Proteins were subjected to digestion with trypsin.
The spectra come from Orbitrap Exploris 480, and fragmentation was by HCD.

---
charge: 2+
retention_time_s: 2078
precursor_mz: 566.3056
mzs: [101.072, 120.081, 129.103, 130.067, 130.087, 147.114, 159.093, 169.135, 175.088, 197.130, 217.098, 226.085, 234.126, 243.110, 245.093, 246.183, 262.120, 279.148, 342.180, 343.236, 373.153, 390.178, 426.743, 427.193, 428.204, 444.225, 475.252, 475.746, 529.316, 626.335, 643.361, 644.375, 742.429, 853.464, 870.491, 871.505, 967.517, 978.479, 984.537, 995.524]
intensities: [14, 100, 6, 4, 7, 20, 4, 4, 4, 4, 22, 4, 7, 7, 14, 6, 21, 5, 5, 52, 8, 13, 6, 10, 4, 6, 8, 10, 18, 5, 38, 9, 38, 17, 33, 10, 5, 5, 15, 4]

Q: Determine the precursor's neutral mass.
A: 1130.597 Da. Working: subtract the proton mass 1.00728 from the m/z, then multiply by 2.

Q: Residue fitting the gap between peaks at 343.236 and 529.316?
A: The residue matching the gap of 186.080 is tryptophan (W), residue mass 186.079.

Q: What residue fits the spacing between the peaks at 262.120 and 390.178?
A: Difference 128.058, in line with glutamine (Q) (residue mass 128.059).

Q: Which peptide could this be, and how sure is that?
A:
- FNQVNWPVK - confident, 99%

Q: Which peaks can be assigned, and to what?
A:
ion	m/z
imm Q	101.072
imm F	120.081
y1-H2O	129.103
y1-NH3	130.087
y1	147.114
imm W	159.093
int. PV-CO	169.135
int. PV	197.130
a2	234.126
int. NQ	243.110
b2-NH3	245.093
y2	246.183
b2	262.120
int. NQV	342.180
y3	343.236
b3-NH3	373.153
b3	390.178
y4	529.316
y5-NH3	626.335
y5	643.361
y6	742.429
y7-NH3	853.464
y7	870.491
y8	984.537

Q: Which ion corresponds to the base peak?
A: Ion imm F is the peak at m/z 120.081: the immonium ion of phenylalanine.